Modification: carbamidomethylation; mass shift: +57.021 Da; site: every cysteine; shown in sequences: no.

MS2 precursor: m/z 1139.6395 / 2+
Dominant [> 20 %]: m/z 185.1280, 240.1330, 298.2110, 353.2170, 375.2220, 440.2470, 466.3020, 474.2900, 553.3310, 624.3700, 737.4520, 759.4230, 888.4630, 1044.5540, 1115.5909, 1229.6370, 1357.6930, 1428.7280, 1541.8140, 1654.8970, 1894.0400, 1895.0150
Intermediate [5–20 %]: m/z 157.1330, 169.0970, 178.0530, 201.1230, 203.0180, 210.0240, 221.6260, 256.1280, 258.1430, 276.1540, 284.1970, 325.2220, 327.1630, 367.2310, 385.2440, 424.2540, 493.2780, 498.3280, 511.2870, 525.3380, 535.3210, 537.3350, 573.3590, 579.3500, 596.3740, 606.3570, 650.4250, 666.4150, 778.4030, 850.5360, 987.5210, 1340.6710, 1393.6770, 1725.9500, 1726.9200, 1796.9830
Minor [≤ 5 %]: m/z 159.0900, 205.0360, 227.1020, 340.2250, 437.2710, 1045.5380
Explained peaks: 1428.7280 -> y(14) | 1541.8140 -> y(15) | 624.3700 -> b(7) | 737.4520 -> b(8) | 1044.5540 -> y(10) | 353.2170 -> int. PAAL | 1894.0400 -> y(19) | 553.3310 -> b(6) | 1229.6370 -> y(12) | 375.2220 -> y(3) | 240.1330 -> int. PAA | 1115.5909 -> y(11) | 1357.6930 -> y(13) | 1654.8970 -> y(16) | 185.1280 -> b(2) | 888.4630 -> y(8) | 298.2110 -> b(3) | 759.4230 -> y(7) | 466.3020 -> int. PAALI | 474.2900 -> y(4) | 537.3350 -> int. PAALIA | 1340.6710 -> y(13)-NH3 | 385.2440 -> b(4) | 201.1230 -> int. LS | 276.1540 -> y(2) | 850.5360 -> b(9) | 606.3570 -> b(7)-H2O | 157.1330 -> a(2) | 327.1630 -> int. SPAA | 535.3210 -> b(6)-H2O | 258.1430 -> y(2)-H2O | 573.3590 -> y(5) | 256.1280 -> int. SPA | 169.0970 -> int. PA | 1725.9500 -> y(17) | 367.2310 -> b(4)-H2O | 525.3380 -> a(6) | 596.3740 -> a(7) | 1796.9830 -> y(18)
Best hit: ALLSPAALIAQNAGVEGEVVVEK (99%)
Modified residues: none; Intensity explained: 81%; Backbone bonds with an ion: 18 of 22; Neutral mass: 2277.264 Da; Order taken from the database: A1-L2, G14-V15, G17-E18, E22-K23

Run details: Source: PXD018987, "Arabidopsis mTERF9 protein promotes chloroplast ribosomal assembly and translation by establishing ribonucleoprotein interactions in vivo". The sample was prepared from Arabidopsis thaliana. Digestion protease: trypsin. Source instrument: Q Exactive.